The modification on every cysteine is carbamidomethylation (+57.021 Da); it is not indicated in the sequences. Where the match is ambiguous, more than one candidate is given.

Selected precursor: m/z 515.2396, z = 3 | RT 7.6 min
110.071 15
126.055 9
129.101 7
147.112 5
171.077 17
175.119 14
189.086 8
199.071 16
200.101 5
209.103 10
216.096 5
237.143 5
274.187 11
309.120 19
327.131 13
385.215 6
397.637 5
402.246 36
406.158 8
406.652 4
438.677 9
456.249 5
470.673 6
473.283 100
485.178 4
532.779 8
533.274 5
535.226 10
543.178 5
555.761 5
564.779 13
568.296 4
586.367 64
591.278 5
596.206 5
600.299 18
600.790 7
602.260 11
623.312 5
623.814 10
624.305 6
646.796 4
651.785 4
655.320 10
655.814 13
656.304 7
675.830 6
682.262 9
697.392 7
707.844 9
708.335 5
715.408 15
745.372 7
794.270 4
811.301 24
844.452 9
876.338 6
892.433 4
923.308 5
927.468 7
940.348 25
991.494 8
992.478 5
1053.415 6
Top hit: ESQAHM[+15.9949]EELAQVR
Confidence in the match: 0.90
PTMs: oxidation on M6
Monoisotopic mass: 1542.7097 Da
Intensity explained: 71%
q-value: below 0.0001
Fragment matches: y4 473.283 | y5 586.367 | y3 402.246 | b8-H2O 940.348 | b7-H2O 811.301 | y10++ 600.299 | b2-H2O 199.071 | y6 715.408 | imm(H) 110.071 | y1 175.119 | y9++ 564.779 | b3-H2O 327.131 | y11-NH3++ 655.814 | y2 274.187 | int(AH) 209.103 | b5-H2O 535.226 | y11-H2O++ 655.320 | y7 844.452 | y12++ 707.844 | b6-H2O 682.262 | y8 991.494 | y9-CH4SO++ 532.779 | a2 189.086 | b7-H2O++ 406.158 | y6-H2O 697.392 | b8-H2O++ 470.673 | y3-NH3 385.215 | int(SQ) 216.096 | y4++ 237.143 | int(QA) 200.101 | int(AHM[+15.9949]E) 485.178 | y10-CH4SO++ 568.296 | b7-NH3++ 406.652

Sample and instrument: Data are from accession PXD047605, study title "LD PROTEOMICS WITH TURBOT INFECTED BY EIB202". The sample is from Scophthalmus maximus. Experimental condition: material: liver lipid droplets; time: 48 hours post-injection; treatment: PBS injection (control). Digestion protease: trypsin. Mass spectrometer Q Exactive HF, fragmentation HCD.